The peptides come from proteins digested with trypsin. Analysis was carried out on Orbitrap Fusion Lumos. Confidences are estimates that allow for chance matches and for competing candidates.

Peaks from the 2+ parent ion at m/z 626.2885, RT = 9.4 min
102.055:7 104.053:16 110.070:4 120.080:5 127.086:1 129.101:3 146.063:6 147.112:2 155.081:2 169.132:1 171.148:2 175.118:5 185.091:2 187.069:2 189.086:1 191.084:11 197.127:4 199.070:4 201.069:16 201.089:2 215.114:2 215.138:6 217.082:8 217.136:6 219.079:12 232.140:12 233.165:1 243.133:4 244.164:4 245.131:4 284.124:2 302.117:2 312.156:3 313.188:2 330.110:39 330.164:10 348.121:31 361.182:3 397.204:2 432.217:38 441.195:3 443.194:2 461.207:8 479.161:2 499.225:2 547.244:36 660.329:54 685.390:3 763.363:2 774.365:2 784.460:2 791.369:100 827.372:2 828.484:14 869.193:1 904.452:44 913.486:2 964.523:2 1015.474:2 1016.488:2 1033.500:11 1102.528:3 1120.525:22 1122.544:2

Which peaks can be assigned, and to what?
175.12 [y1 +R] | 232.14 [y2 +G] | 361.18 [y3 +E] | 432.22 [y4 +A] | 547.24 [y5 +D] | 660.33 [y6 +I] | 791.37 [y7 +M] | 904.45 [y8 +I] | 1033.50 [y9 +E] | 1120.53 [y10 +S] | 219.08 [b2 +MS] | 348.12 [b3 +E] | 461.21 [b4 +I] | 215.11 [y2-NH3] | 201.07 [b2-H2O] | 330.11 [b3-H2O] | 443.19 [b4-H2O] | 191.08 [a2] | 187.07 [DA internal] | 189.09 [SE-CO internal] | 199.07 [SE-H2O internal] | 215.14 [EI-CO internal] | 217.08 [SE internal] | 217.14 [IM-CO internal] | 243.13 [EI internal] | 245.13 [IM internal] | 312.16 [SEI-H2O internal] | 330.16 [SEI internal] | 102.06 [Imm-E] | 104.05 [Imm-M]

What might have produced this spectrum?
MSEIMIDAEGR, probability 99%

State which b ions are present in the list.
b2, b3 and b4.

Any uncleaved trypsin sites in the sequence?
None were missed.

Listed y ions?
y1, y2, y3, y4, y5, y6, y7, y8, y9 and y10.